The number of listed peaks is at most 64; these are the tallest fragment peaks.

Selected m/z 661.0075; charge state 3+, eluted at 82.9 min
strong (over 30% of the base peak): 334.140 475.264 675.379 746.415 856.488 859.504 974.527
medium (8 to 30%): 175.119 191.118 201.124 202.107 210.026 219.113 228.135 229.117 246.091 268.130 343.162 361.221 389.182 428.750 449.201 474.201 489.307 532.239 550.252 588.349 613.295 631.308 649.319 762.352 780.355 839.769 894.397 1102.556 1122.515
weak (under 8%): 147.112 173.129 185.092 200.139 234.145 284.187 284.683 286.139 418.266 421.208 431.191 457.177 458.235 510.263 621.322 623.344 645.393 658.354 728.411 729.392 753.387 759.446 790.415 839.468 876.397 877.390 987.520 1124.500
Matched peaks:
675.379,y(6)
746.415,y(7)
974.527,y(9)
859.504,y(8)
475.264,y(4)
631.308,b(6)-18
1122.515,b(10)
649.319,b(6)
588.349,y(5)
532.239,b(5)-18
175.119,y(1)
201.124,int TV
474.201,int MNLD
246.091,int MN
228.135,int NL
550.252,b(5)
449.201,b(4)
229.117,int LD
268.130,b(3)-18
343.162,int NLD
894.397,b(8)
780.355,b(7)
762.352,b(7)-18
361.221,y(3)
286.139,b(3)
200.139,int NL-28
728.411,y(7)-18
173.129,int TV-28
431.191,b(4)-18
658.354,y(6)-17
458.235,y(4)-17
185.092,b(2)
877.390,b(8)-17
421.208,a(4)
876.397,b(8)-18
621.322,a(6)
729.392,y(7)-17
Ranking:
1. PSTYTVMNLDLASLNSVR | 99%
PTMs: none
Mass error: +1.0 ppm
Bonds covered: 15 of 17
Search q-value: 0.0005
From protein: protochlorophyllide reductase (POR, D8LBZ8)
Specificity: one end was not made by the enzyme

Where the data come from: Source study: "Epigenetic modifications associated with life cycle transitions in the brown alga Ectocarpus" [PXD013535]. Organism of origin: Ectocarpus siliculosus. Histones acid-extracted from isolated nuclei, TCA-precipitated, separated on 14% SDS-PAGE; bands excised and digested with trypsin/LysC (or chymotrypsin, ArgC, elastase); nanoLC-MS/MS on Q Exactive HF-X or TripleTOF 6600, Mascot search. Experimental condition: strain: Ec32; material: histones from isolated nuclei; extract: acid-extracted histones, SDS-PAGE gel band, protease digest. The sample was digested using trypsin. Instrument used: Q Exactive HF-X. Fragmentation used: HCD.